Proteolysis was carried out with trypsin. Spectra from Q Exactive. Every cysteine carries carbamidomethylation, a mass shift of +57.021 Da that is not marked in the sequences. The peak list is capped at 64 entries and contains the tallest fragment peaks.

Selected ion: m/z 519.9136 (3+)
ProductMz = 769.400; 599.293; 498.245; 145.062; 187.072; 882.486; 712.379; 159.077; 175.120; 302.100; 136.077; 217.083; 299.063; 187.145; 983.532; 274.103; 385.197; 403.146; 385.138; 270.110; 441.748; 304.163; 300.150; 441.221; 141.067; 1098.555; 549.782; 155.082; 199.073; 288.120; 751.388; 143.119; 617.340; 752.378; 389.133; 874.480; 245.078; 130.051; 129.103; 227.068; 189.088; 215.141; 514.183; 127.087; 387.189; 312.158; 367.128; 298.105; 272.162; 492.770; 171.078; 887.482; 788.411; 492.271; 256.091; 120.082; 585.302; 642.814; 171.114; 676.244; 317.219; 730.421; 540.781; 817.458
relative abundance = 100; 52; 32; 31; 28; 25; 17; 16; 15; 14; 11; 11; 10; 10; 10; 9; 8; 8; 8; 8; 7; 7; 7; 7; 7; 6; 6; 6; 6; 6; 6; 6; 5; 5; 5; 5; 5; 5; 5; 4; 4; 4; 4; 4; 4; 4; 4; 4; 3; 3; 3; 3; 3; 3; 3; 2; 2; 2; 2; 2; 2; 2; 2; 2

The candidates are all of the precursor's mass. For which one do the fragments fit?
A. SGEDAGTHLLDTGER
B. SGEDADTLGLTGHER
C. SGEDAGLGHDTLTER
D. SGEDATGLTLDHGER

B. Matched fragment ions of the b and y series: 9 for A, 21 for B, 9 for C and 10 for D.

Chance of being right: 99%
Assigned peaks: y7 = 769.400 | y5 = 599.293 | y4 = 498.245 | b2 = 145.062 | int GE = 187.072 | y8 = 882.486 | y6 = 712.379 | int TG = 159.077 | y1 = 175.120 | int GED = 302.100 | int DT = 217.083 | int TL-CO = 187.145 | y9 = 983.532 | b3 = 274.103 | y7 2+ = 385.197 | int DADT = 403.146 | int ADT-H2O = 270.110 | y8 2+ = 441.748 | y2 = 304.163 | y5 2+ = 300.150 | y3 = 441.221 | int TG-H2O = 141.067 | y10 = 1098.555 | y10 2+ = 549.782 | int DT-H2O = 199.073 | int ADT = 288.120 | y7-H2O = 751.388 | int LG-CO = 143.119 | y7-NH3 = 752.378 | b4 = 389.133 | int ED = 245.078 | int ED-H2O = 227.068 | int DT-CO = 189.088 | int TL = 215.141 | int DTLG = 387.189 | int TLG = 272.162 | y9 2+ isotope = 492.770 | y9 2+ = 492.271 | b3-H2O = 256.091 | y11 2+ = 585.302 | y12 2+ = 642.814 | int LG = 171.114 | b7 = 676.244 | y10-H2O 2+ = 540.781